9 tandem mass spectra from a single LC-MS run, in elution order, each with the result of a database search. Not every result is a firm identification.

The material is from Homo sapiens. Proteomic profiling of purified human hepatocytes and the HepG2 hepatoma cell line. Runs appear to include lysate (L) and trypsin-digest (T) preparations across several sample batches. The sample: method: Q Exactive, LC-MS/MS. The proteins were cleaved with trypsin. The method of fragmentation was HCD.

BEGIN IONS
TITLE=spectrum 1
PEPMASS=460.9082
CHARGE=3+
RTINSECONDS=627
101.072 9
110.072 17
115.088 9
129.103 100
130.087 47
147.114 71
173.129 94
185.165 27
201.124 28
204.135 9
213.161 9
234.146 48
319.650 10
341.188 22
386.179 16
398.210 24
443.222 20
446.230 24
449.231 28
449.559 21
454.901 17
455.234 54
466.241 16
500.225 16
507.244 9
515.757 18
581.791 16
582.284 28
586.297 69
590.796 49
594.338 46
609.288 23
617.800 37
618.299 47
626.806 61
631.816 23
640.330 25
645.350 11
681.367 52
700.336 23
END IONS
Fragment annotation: 129.10 y1-H2O; 130.09 y1-NH3; 147.11 y1; 173.13 a2; 201.12 b2; 204.14 y2; 341.19 y6^2; 386.18 RNN(deam) internal; 398.21 y7^2; 454.90 precursor-H2O^3; 455.23 precursor-NH3^3; 500.23 RNN(deam)N internal; 507.24 b9-NH3^2; 515.76 b9^2; 581.79 y10-H2O^2; 582.28 y10-NH3^2; 586.30 b5; 590.80 y10^2; 594.34 y5; 609.29 b11-NH3^2; 617.80 b11^2; 618.30 b11^2+i; 631.82 y11-NH3^2; 640.33 y11^2; 681.37 y6; 700.34 b6
Proposed peptides: {"TVRNN(deam)NSSRFGK": "20%", "TVRN(deam)NNSSRFGK": "15%"}
The site of the modification is ambiguous.

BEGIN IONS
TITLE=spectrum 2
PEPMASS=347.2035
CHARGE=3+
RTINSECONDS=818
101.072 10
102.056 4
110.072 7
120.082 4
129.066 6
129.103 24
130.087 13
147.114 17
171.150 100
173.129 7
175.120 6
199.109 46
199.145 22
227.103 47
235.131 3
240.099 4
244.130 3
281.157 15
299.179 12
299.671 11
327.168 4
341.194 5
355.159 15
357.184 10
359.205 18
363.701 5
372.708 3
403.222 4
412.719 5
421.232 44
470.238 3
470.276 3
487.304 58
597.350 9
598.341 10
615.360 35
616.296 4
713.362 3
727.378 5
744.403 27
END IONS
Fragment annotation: 101.07 Imm-Q; 102.06 Imm-E; 129.10 y1-H2O; 130.09 y1-NH3; 147.11 y1; 171.15 a2; 199.11 PE-CO internal; 199.15 b2; 227.10 PE internal; 281.16 y7^3; 299.18 y5-H2O^2; 299.67 y5-NH3^2; 341.19 PSR internal; 363.70 y6-H2O^2; 372.71 y6^2; 412.72 y7-NH3^2; 421.23 y7^2; 470.28 y4-NH3; 487.30 y4; 597.35 y5-H2O; 615.36 y5; 727.38 y6-NH3; 744.40 y6
Proposed peptides: {"VVPEQPSRK": "99%"}
Intensity explained: 82%; Stretches of unproven order: P6-R8

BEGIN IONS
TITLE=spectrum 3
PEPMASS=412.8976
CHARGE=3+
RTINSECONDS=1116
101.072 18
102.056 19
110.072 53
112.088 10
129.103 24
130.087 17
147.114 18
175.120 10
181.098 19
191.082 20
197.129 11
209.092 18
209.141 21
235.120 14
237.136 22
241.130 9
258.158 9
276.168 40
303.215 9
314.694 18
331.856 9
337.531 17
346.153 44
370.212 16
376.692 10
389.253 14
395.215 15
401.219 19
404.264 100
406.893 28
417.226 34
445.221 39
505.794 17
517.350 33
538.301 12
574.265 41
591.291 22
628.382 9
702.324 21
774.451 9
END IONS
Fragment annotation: 101.07 Imm-Q; 102.06 a1; 110.07 Imm-H; 112.09 Imm-R-NH3; 129.10 y1-H2O; 130.09 y1-NH3; 147.11 y1; 209.09 b2-H2O; 209.14 HV-CO internal; 235.12 PH internal; 237.14 HV internal; 258.16 TR internal; 303.22 y2; 314.69 y5-NH3^2; 337.53 y8^3; 346.15 b3-H2O; 404.26 y3; 406.89 precursor-H2O^3; 445.22 b4-H2O; 505.79 y8^2; 517.35 y4; 574.27 b5-H2O; 591.29 PHVEQ internal; 628.38 y5-NH3; 702.32 b6-H2O; 774.45 y6
Proposed peptides: {"EPHVEQITRK": "99%"}
Intensity explained: 73%; Stretches of unproven order: E1-P2, H3-V4, E5-Q6

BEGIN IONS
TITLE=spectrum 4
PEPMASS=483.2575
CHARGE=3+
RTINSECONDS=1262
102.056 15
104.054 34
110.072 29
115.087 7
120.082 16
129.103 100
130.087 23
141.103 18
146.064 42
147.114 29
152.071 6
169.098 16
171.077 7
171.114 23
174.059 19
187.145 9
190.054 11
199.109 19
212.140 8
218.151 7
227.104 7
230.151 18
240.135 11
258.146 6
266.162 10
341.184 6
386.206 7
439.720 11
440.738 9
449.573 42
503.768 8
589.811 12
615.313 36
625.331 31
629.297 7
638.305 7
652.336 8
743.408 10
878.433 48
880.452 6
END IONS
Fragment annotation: 102.06 Imm-E; 104.05 Imm-M; 129.10 y1-H2O; 130.09 y1-NH3; 147.11 y1; 171.11 a2; 199.11 b2; 218.15 y2; 240.14 PAA internal; 341.18 b4; 439.72 y8^2; 449.57 y13^3; 503.77 y9^2; 589.81 y11^2; 625.33 y12^2; 652.34 y6; 878.43 y8
Proposed peptides: {"TPAATKPEMTTTAK": "99%"}
Intensity explained: 58%; Stretches of unproven order: P7-E8, M9-T12

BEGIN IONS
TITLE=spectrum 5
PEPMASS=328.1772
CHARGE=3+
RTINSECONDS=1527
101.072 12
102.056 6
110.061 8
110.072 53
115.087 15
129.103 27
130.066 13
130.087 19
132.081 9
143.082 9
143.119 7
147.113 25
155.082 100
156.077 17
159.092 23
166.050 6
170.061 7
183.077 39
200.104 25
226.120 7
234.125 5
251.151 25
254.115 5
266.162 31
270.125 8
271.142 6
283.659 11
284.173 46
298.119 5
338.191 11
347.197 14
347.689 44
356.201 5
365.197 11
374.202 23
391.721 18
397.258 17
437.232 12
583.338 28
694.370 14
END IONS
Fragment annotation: 101.07 Imm-Q; 102.06 a1; 110.07 Imm-H; 115.09 AA-CO internal; 129.10 y1-H2O; 130.09 y1-NH3; 143.08 AA internal; 147.11 y1; 159.09 Imm-W; 183.08 b2-H2O; 200.10 AQ internal; 251.15 LH internal; 254.12 b3-H2O; 266.16 y2-H2O; 271.14 AAQ internal; 283.66 y4-NH3^2; 284.17 y2; 347.69 y5-NH3^2; 356.20 y5^2; 391.72 y6^2; 397.26 y3; 437.23 WLH internal; 583.34 y4; 694.37 y5-NH3
Proposed peptides: {"EAAQWLHK": "99%"}
Intensity explained: 67%; Stretches of unproven order: E1-A2

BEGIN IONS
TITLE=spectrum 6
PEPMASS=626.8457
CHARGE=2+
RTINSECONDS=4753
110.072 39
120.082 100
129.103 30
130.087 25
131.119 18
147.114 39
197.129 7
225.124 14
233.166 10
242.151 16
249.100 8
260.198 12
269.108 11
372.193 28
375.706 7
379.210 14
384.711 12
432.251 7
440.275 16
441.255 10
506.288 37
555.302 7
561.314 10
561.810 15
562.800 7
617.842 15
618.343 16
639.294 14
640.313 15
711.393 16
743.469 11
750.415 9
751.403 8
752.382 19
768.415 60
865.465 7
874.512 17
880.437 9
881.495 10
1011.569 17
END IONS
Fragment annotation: 110.07 Imm-H; 120.08 Imm-F; 129.10 y1-H2O; 130.09 y1-NH3; 147.11 y1; 197.13 a2; 225.12 b2; 372.19 b3; 375.71 y7-H2O^2; 384.71 y7^2; 432.25 y8-H2O^2; 440.28 y3; 441.26 y8^2; 555.30 y4; 617.84 precursor-H2O^2; 618.34 precursor-H2O^2+i; 711.39 y6; 768.42 y7; 881.50 y8
Proposed peptides: {"(pyro)-QLFLGGVDRHK": "99%"}
Intensity explained: 62%; Stretches of unproven order: Q1-L2, G6-V7, R9-H10

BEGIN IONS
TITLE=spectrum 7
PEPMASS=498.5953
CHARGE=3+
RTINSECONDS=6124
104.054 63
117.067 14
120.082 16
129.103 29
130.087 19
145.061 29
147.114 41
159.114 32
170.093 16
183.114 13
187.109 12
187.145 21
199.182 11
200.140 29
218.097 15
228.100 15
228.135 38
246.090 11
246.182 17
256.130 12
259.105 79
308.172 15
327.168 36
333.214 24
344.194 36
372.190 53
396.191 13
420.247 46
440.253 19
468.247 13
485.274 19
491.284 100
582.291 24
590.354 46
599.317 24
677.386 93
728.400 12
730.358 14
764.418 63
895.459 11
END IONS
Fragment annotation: 104.05 Imm-M; 117.07 a2; 129.10 y1-H2O; 130.09 y1-NH3; 145.06 b2; 147.11 y1; 159.11 SV-CO internal; 187.11 SV internal; 200.14 NI-CO internal; 218.10 NM-CO internal; 228.14 NI internal; 246.09 NM internal; 246.18 y2; 259.11 b3; 333.21 y3; 344.19 a4; 372.19 b4; 420.25 y4; 468.25 b5-NH3; 485.27 b5; 491.28 y5; 582.29 b6-NH3; 590.35 y6; 599.32 b6; 677.39 y7; 730.36 b7; 764.42 y8; 895.46 y9
Proposed peptides: {"SGNIINMSSVASSVK": "99%"}
Intensity explained: 83%; Stretches of unproven order: S1-G2

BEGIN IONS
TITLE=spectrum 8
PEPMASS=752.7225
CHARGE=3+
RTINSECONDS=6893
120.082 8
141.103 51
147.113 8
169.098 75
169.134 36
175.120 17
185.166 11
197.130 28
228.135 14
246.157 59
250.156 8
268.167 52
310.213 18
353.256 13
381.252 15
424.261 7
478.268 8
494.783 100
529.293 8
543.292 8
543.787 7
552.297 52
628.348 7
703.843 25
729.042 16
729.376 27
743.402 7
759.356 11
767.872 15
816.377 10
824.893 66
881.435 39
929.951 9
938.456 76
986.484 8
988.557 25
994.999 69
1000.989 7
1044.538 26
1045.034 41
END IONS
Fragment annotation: 141.10 a2; 169.10 b2; 169.13 PV-CO internal; 175.12 y1; 197.13 PV internal; 228.14 LN internal; 246.16 y2; 250.16 b3-H2O; 268.17 b3; 310.21 PVL internal; 353.26 a4; 381.25 b4; 424.26 PVLN internal; 478.27 b5-NH3; 494.78 y9^2; 543.29 y10-H2O^2; 543.79 y10-NH3^2; 552.30 y10^2; 703.84 y13^2; 729.04 y20^3; 729.38 y20^3+i; 759.36 y14-NH3^2; 767.87 y14^2; 816.38 y15-NH3^2; 824.89 y15^2; 881.44 y16^2; 929.95 y17-NH3^2; 938.46 y17^2; 986.48 y18-NH3^2; 988.56 y9; 995.00 y18^2; 1044.54 y19^2; 1045.03 y19^2+i
Proposed peptides: {"APVLNLNQGMDN(deam)GRSTLVEAR": "99%"}
Intensity explained: 95%; Stretches of unproven order: G9-D11, G13-E19

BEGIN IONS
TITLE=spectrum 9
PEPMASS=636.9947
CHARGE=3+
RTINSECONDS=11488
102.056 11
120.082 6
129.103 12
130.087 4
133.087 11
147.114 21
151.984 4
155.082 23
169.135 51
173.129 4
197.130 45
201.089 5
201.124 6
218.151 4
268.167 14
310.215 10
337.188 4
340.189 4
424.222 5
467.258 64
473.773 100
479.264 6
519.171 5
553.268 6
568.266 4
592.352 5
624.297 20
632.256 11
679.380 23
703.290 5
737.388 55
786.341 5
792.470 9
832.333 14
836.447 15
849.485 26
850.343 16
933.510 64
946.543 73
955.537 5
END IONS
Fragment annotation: 102.06 Imm-E; 120.08 Imm-F; 129.10 y1-H2O; 130.09 y1-NH3; 147.11 y1; 155.08 PG internal; 201.09 AE internal; 201.12 y2-NH3; 218.15 y2; 268.17 IPG internal; 340.19 y6^2; 473.77 y9^2; 479.26 y4; 519.17 b6-H2O; 592.35 y5; 632.26 b7-H2O; 679.38 y6; 703.29 b8-H2O; 792.47 y7; 832.33 b9-H2O; 849.49 y8; 850.34 b9; 946.54 y9
Proposed peptides: {"SMM(ox)GGGLAEIPGLSINFAK": "65%", "SM(ox)MGGGLAEIPGLSINFAK": "35%"}
The site of the modification is ambiguous.